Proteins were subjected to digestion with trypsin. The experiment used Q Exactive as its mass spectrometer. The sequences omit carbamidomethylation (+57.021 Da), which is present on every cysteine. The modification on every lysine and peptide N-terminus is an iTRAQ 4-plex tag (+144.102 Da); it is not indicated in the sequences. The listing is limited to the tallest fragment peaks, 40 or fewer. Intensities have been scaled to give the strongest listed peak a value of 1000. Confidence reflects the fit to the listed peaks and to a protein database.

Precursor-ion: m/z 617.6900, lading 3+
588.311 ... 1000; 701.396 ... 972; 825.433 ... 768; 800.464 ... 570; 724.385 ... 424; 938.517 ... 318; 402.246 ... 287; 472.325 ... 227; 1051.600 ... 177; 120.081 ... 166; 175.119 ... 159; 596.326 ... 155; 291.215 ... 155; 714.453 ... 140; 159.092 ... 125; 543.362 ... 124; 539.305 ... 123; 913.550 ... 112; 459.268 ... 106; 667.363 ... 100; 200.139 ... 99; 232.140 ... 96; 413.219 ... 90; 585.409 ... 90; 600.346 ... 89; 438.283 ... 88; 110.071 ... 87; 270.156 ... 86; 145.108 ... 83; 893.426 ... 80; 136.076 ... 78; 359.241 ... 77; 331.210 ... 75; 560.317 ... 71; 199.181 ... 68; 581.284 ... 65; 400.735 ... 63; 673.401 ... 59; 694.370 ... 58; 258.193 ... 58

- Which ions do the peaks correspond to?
  m/z 175.119: y1 +R
m/z 539.305: y5
m/z 270.156: y5^2
m/z 596.326: y6 +G
m/z 667.363: y7 +A
m/z 724.385: y8 +G
m/z 825.433: y9 +T
m/z 413.219: y9^2
m/z 938.517: y10 +I
m/z 1051.600: y11 +L
m/z 232.140: b1 +S
m/z 331.210: b2 +V
m/z 402.246: b3 +A
m/z 459.268: b4 +G
m/z 588.311: b5 +E
m/z 701.396: b6 +I
m/z 800.464: b7 +V
m/z 913.550: b8 +L
m/z 560.317: a5
m/z 673.401: a6
m/z 110.071: imm H
m/z 145.108: cleaved tag

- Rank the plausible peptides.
  SVAGEIVLITGAGHGIGR
Est. probability: 99%

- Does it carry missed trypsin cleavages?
  Count: 0.

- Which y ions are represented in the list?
  y1, y5, y6, y7, y8, y9, y10 and y11.

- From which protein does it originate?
  Estradiol 17-beta-dehydrogenase 11 (Hsd17b11, Q9EQ06), residues 33 to 50.

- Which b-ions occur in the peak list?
  b1, b2, b3, b4, b5, b6, b7 and b8.